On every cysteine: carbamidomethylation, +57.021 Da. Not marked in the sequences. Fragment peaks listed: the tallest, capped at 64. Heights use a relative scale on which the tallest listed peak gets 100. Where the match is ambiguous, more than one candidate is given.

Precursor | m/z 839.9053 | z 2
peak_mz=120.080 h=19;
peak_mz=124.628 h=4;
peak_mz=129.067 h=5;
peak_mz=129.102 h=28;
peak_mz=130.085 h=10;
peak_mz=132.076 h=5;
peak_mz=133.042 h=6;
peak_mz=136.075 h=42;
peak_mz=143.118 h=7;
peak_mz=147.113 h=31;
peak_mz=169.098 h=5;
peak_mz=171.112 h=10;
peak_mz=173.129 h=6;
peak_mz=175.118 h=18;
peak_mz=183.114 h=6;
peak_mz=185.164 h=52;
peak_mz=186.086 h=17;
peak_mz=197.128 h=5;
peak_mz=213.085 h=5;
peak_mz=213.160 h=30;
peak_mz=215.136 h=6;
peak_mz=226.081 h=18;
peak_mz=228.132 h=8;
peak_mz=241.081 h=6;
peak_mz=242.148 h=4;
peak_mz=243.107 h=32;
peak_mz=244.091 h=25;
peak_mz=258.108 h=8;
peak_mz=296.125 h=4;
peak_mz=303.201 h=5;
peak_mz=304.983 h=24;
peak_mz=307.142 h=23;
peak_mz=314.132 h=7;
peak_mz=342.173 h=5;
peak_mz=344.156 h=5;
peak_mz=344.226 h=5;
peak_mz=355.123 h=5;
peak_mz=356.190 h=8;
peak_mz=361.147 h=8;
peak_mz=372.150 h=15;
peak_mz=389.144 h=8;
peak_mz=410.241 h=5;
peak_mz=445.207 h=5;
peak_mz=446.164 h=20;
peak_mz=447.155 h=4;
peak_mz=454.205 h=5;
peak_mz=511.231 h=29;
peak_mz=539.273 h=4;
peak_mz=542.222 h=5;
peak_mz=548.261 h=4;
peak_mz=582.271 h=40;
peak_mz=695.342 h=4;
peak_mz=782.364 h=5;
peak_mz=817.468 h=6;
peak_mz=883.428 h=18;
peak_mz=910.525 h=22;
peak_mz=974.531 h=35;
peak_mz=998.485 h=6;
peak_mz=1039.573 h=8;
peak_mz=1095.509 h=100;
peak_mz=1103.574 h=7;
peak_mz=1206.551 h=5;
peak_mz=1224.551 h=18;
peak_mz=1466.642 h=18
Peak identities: 147.113: y1, 307.142: y2, 454.205: y3, 511.231: y4, 582.271: y5, 695.342: y6, 883.428: y8, 1095.509: y10, 548.261: y10 2+, 1224.551: y11, 1466.642: y14, 213.160: b2, 129.102: y1-H2O, 130.085: y1-NH3, 1206.551: y11-H2O, 185.164: a2, 129.067: AG internal, 143.118: LG-CO internal, 171.112: LG internal, 186.086: GQ internal, 213.085: PD internal, 228.132: LGG internal, 242.148: IAG internal, 243.107: GGQ internal, 258.108: QE internal, 296.125: PDT-H2O internal, 314.132: PDT internal, 356.190: LGGQ internal, 372.150: GGQE internal, 120.080: Imm-F, 133.042: Imm-C(cam)
Peptide matches:
1. VLGGQEPDTSIAGFCK (high, 99%)
PTMs: only the fixed ones; Elemental formula: C72H115N19O25S; Mass error: -4.3 ppm; Protein match: A-kinase anchor protein 13 (Akap13, E9Q394); Organism: Mus musculus

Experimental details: Species: Mus musculus. Sample details: material: male germ cells; fraction: fraction 2. The protein sample was treated with trypsin for digestion. Instrument used: Q Exactive HF. Fragmentation used: HCD.